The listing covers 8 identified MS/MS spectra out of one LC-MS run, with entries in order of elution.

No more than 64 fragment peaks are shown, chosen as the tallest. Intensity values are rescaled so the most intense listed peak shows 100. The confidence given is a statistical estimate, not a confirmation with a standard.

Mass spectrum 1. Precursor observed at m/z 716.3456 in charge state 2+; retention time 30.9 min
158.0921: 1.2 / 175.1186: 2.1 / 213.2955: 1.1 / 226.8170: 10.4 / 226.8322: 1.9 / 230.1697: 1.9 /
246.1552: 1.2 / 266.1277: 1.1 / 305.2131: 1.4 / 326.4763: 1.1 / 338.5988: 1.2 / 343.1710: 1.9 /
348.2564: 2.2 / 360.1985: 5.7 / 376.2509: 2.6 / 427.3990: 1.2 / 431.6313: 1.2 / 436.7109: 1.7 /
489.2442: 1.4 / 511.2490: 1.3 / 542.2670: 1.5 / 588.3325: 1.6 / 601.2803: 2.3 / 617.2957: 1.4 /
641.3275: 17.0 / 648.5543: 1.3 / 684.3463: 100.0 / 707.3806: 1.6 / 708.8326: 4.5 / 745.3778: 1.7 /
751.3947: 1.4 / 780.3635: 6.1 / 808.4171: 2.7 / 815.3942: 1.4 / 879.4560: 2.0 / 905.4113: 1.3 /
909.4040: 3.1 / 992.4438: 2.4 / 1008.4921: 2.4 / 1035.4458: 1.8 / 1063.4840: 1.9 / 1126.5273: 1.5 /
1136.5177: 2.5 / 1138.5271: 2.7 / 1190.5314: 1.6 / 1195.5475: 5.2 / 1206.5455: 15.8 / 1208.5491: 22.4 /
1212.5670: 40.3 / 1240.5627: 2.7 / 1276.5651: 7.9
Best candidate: (tmtpro)-AM(ox)EYGAENAR, 0.90
Formula: C53[13C]7H95N15[15N]2O21S
Backbone bonds with an ion: 8 of 9
Stretches of unproven order: G5-A6
Ions assigned: prec-CH4SO++ 684.3463 | y7 780.3635 | y3 360.1985 | y8 909.4040 | b5-CH4SO 808.4171 | b1 376.2509 | y9-CH4SO 992.4438 | b7-CH4SO 1008.4921 | a1 348.2564 | y1 175.1186 | b6-CH4SO 879.4560 | y3-NH3 343.1710 | b3-CH4SO 588.3325 | y5-H2O 542.2670 | y4 489.2442 | intact tag 305.2131 | b4-CH4SO 751.3947 | y6 617.2957 | b4 815.3942 | y2 246.1552 | y1-NH3 158.0921

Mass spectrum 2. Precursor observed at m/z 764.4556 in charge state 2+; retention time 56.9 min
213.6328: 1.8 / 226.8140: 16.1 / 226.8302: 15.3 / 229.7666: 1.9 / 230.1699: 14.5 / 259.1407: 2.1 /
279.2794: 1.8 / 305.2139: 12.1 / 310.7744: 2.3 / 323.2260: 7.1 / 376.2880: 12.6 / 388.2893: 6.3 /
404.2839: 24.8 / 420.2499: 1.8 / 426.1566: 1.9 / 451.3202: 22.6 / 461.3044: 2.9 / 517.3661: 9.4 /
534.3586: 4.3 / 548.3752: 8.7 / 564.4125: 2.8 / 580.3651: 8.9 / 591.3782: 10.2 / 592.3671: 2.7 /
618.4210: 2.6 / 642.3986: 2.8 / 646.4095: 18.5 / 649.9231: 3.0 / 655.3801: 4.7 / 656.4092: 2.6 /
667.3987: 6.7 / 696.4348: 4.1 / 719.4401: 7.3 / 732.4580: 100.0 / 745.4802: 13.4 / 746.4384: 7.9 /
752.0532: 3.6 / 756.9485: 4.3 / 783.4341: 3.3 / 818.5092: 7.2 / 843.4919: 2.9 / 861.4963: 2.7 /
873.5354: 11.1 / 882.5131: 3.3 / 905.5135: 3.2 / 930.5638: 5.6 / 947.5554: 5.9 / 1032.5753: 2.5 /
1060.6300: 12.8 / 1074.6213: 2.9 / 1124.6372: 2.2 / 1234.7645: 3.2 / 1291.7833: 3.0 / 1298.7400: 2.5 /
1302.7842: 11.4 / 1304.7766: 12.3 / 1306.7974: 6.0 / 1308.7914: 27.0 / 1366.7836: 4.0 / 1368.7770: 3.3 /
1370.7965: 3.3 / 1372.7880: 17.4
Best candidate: (tmtpro)-VLEVQGM(ox)K(tmtpro), 0.99
Formula: C55[13C]14H120N12[15N]4O19S
Backbone bonds with an ion: 7 of 7
Stretches of unproven order: none
Ions assigned: prec-CH4SO++ 732.4580 | b1 404.2839 | y1 451.3202 | b3 646.4095 | b4 745.4802 | y7-CH4SO 1060.6300 | a1 376.2880 | intact tag 305.2139 | b5 873.5354 | y3-CH4SO 591.3782 | b2 517.3661 | y4-CH4SO 719.4401 | y5-CH4SO 818.5092 | y6-CH4SO 947.5554 | b6 930.5638 | y3 655.3801 | y2-CH4SO 534.3586 | y4 783.4341 | y5 882.5131 | a3 618.4210 | y7 1124.6372

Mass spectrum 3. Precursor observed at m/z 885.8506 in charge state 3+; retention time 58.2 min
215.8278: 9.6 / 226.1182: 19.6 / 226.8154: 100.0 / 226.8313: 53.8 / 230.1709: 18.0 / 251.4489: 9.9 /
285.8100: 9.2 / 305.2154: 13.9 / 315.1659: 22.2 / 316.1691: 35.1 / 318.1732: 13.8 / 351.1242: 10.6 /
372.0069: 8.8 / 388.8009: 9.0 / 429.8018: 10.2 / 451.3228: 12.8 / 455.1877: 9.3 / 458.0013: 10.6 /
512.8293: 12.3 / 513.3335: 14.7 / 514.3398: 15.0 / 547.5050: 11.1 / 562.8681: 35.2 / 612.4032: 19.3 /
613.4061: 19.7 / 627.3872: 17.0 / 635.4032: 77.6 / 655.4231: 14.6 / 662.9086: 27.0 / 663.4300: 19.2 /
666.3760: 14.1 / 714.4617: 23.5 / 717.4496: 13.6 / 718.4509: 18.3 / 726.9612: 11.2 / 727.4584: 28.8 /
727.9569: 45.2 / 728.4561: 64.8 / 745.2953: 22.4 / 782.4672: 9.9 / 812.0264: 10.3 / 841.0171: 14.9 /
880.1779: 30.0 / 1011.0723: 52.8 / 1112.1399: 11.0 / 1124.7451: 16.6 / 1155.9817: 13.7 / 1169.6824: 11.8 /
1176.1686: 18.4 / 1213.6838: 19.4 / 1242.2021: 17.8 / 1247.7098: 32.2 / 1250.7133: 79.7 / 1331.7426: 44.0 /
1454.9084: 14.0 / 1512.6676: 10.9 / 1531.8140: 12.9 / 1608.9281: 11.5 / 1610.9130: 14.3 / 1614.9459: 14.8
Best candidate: (tmtpro)-RGPAIAQAFDAEGK(tmtpro)PSK(tmtpro), 0.90
Formula: C100[13C]21H198N26[15N]6O33
Backbone bonds with an ion: 5 of 16
Stretches of unproven order: R1-D10, G13-K14, P15-S16
Ions assigned: y3 635.4032 | b14++ 1011.0723 | b10 1331.7426 | y5++ 562.8681 | prec-NH3+++ 880.1779 | y7++ 662.9086 | int GPA 226.1182 | y6++ 627.3872 | y5 1124.7451 | b10++ 666.3760 | intact tag 305.2154 | b12 1531.8140 | y1 451.3228

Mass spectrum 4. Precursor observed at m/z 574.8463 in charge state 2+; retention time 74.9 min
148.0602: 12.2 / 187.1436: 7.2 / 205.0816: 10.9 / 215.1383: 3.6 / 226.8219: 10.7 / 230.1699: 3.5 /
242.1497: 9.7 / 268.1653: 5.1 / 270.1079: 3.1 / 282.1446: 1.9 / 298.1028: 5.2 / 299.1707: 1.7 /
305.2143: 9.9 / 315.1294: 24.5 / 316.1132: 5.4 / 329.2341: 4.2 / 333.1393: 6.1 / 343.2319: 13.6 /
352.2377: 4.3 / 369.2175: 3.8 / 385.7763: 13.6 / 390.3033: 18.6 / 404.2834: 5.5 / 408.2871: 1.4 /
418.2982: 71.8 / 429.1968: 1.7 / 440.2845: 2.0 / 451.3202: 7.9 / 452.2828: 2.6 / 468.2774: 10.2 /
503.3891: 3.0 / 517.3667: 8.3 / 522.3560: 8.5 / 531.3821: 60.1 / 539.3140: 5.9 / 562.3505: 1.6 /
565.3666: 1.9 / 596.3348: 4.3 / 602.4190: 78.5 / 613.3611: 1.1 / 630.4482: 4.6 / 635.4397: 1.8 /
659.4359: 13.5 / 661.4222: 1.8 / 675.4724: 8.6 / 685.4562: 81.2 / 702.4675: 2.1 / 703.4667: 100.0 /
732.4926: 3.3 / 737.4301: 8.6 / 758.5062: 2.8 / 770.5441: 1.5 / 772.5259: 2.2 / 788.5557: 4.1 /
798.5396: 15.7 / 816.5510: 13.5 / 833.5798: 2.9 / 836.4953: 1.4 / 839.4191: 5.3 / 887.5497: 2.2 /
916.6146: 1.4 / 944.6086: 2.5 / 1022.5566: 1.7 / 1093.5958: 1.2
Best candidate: (tmtpro)-IIATLQGE, 0.99
Formula: C45[13C]7H90N10[15N]2O16
Backbone bonds with an ion: 7 of 7
Stretches of unproven order: none
Ions assigned: b4 703.4667 | b4-H2O 685.4562 | b3 602.4190 | b1 418.2982 | b2 531.3821 | y3-H2O 315.1294 | a1 390.3033 | b5-H2O 798.5396 | b5 816.5510 | y1 148.0602 | y2 205.0816 | intact tag 305.2143 | int LQ 242.1497 | a4 675.4724 | int TL-CO 187.1436 | y3 333.1393 | y3-NH3 316.1132 | a5 788.5557 | int TL 215.1383 | a2 503.3891 | b6 944.6086 | y4-NH3 429.1968 | int LQG 299.1707 | a6 916.6146

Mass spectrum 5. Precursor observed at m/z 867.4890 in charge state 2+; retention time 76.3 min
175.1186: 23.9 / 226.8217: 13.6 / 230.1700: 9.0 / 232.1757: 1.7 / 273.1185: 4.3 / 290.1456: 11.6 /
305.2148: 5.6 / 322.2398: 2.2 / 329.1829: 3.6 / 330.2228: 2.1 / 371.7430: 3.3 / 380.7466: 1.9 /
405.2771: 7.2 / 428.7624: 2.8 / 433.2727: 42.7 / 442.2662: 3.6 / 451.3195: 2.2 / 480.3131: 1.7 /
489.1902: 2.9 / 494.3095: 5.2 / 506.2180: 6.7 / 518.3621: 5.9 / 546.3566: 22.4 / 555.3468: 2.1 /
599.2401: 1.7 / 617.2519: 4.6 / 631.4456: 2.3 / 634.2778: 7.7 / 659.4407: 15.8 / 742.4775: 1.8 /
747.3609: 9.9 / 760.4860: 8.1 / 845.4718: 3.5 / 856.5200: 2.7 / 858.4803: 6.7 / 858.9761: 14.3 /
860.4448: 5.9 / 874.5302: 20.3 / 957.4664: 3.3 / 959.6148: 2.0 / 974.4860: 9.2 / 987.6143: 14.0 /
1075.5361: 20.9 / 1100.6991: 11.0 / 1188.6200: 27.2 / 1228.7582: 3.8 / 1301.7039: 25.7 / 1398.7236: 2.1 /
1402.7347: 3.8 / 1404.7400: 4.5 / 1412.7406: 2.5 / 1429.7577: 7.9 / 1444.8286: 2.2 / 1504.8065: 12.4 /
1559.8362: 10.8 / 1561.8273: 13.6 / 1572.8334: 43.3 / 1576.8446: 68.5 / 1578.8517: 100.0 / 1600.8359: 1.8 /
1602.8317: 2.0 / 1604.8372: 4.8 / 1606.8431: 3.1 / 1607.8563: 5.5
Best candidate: (tmtpro)-QILTNIIQSEDR, 0.99
Formula: C68[13C]7H129N19[15N]2O25
Backbone bonds with an ion: 10 of 11
Stretches of unproven order: S9-E10
Ions assigned: b1 433.2727 | y10 1188.6200 | y11 1301.7039 | y1 175.1186 | b2 546.3566 | y9 1075.5361 | b5 874.5302 | b3 659.4407 | prec-NH3++ 858.9761 | b6 987.6143 | y2 290.1456 | b7 1100.6991 | y6 747.3609 | y8 974.4860 | b4 760.4860 | y5 634.2778 | a1 405.2771 | y4 506.2180 | prec-H2O++ 858.4803 | y7 860.4448 | a2 518.3621 | intact tag 305.2148 | y5-NH3 617.2519 | y2-NH3 273.1185 | b8 1228.7582 | int LTN 329.1829 | int ILTN 442.2662 | y8-NH3 957.4664 | y4-NH3 489.1902 | b5-H2O 856.5200 | a3 631.4456 | b10 1444.8286 | a6 959.6148 | b4-H2O 742.4775

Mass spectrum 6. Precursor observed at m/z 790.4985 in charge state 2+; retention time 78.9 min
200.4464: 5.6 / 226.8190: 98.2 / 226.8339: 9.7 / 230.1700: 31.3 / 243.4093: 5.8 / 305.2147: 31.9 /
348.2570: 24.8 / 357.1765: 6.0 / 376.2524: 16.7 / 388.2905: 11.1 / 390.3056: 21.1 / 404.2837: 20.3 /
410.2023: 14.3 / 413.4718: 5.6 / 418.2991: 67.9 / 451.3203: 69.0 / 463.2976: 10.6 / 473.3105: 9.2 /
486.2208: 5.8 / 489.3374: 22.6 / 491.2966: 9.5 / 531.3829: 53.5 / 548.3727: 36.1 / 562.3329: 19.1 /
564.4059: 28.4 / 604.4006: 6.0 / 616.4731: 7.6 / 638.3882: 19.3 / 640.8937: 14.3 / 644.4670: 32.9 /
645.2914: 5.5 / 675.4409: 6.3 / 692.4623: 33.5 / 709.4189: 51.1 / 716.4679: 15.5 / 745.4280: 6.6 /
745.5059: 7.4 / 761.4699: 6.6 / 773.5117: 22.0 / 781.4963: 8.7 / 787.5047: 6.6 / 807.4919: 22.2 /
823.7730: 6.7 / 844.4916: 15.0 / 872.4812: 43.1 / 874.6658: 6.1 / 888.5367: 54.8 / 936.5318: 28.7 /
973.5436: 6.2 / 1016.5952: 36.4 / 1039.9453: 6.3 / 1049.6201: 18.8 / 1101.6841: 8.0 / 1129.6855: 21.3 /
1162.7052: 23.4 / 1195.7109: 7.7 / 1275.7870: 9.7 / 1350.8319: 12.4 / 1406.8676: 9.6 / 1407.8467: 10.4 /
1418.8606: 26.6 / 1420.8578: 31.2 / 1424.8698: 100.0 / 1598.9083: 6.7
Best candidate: (tmtpro)-LLLEDQLK(tmtpro), 0.99
Formula: C60[13C]14H128N12[15N]4O20
Backbone bonds with an ion: 7 of 7
Stretches of unproven order: none
Ions assigned: y1 451.3203 | b1 418.2991 | b5 888.5367 | b2 531.3829 | b6 1016.5952 | y3 692.4623 | b3 644.4670 | intact tag 305.2147 | y5 936.5318 | y2 564.4059 | y7 1162.7052 | y4 807.4919 | b4 773.5117 | b7 1129.6855 | a1 390.3056 | y6 1049.6201 | prec-H2O++ 781.4963 | a7 1101.6841 | a3 616.4731 | y3-NH3 675.4409 | int DQL 357.1765 | int LEDQ 486.2208

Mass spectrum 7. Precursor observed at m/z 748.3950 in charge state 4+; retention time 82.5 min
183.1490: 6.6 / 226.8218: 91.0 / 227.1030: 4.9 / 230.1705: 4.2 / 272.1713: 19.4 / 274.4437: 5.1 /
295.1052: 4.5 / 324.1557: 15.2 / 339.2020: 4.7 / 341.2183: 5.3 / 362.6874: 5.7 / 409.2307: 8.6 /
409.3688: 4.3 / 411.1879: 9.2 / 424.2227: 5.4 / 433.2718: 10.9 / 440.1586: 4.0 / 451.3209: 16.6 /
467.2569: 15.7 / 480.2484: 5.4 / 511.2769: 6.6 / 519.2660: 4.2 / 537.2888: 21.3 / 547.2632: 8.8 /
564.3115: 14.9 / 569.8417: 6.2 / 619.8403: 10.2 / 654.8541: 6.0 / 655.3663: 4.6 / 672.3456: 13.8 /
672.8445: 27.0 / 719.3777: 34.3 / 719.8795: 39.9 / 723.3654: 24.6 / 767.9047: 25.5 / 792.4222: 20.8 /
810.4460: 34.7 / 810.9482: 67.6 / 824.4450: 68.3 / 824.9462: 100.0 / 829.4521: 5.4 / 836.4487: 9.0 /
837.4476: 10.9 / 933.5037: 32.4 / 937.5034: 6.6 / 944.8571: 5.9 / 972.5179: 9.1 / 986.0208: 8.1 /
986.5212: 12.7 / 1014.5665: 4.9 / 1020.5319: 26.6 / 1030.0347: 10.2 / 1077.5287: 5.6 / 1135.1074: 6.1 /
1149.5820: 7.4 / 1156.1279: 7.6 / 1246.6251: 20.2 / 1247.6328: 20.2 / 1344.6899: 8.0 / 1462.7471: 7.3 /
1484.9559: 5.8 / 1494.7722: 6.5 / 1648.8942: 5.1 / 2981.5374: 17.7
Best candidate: (tmtpro)-GAMLDVFNREPLPPESPLWQHPR, 0.99
Formula: C130[13C]7H209N35[15N]2O36S
Backbone bonds with an ion: 16 of 22
Stretches of unproven order: G1-A2, L4-D5, V6-R9, P22-R23
Ions assigned: b12++ iso1 824.9462 | b12++ 824.4450 | y12-H2O++ 719.8795 | b10++ 719.3777 | y7 933.5037 | y8 1020.5319 | b11++ 767.9047 | y5 723.3654 | y4 537.2888 | b5 792.4222 | y10 1246.6251 | y10 iso1 1247.6328 | y2 272.1713 | y7++ 467.2569 | int PPE 324.1557 | b3 564.3115 | y11++ 672.3456 | b15++ iso1 986.5212 | b2 433.2718 | int PPES 411.1879 | y6 836.4487 | int FNRE 547.2632 | y3 409.2307 | b15++ 986.0208 | y9 1149.5820 | b9++ 654.8541 | int EP 227.1030

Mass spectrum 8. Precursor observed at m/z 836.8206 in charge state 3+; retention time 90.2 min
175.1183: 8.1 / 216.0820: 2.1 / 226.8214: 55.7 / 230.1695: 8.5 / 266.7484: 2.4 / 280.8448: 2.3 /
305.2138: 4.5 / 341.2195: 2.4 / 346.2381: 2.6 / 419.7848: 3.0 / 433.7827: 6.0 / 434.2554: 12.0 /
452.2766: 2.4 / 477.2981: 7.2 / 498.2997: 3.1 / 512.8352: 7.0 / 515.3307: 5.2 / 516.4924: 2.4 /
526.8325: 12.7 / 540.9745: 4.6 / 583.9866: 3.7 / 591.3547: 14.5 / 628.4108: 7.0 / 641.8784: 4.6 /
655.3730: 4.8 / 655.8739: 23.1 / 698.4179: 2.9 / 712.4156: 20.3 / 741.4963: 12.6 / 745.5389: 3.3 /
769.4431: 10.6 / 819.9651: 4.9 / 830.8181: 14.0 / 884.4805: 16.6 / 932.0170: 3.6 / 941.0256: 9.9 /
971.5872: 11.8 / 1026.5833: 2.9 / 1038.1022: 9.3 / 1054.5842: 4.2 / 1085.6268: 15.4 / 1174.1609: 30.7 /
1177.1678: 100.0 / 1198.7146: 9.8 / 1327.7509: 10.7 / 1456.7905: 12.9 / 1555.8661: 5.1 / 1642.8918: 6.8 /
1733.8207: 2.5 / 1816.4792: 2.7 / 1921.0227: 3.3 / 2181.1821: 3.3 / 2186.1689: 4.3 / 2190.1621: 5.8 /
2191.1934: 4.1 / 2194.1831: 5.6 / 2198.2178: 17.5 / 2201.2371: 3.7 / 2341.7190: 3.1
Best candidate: (tmtpro)-EK(tmtpro)SVEELNTELLNLLR, 0.99
Formula: C98[13C]14H192N24[15N]4O35
Backbone bonds with an ion: 14 of 15
Stretches of unproven order: none
Ions assigned: b6++ 655.8739 | b7++ 712.4156 | b10++ 884.4805 | y9 1085.6268 | b5++ 591.3547 | prec-H2O+++ 830.8181 | y12 1456.7905 | b4++ 526.8325 | y6 741.4963 | b1 434.2554 | y8 971.5872 | y11 1327.7509 | b8++ 769.4431 | b11++ 941.0256 | y10 1198.7146 | y15++ 1038.1022 | y1 175.1183 | b3++ 477.2981 | y5 628.4108 | y14 1642.8918 | b2++ 433.7827 | y4 515.3307 | y13 1555.8661 | b9++ 819.9651 | y11-H2O++ 655.3730 | intact tag 305.2138 | b13++ 1054.5842 | b11-H2O++ 932.0170 | y4-NH3 498.2997 | int LLN 341.2195

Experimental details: Digestion protease: trypsin. The experiment used Orbitrap Fusion Lumos as its mass spectrometer.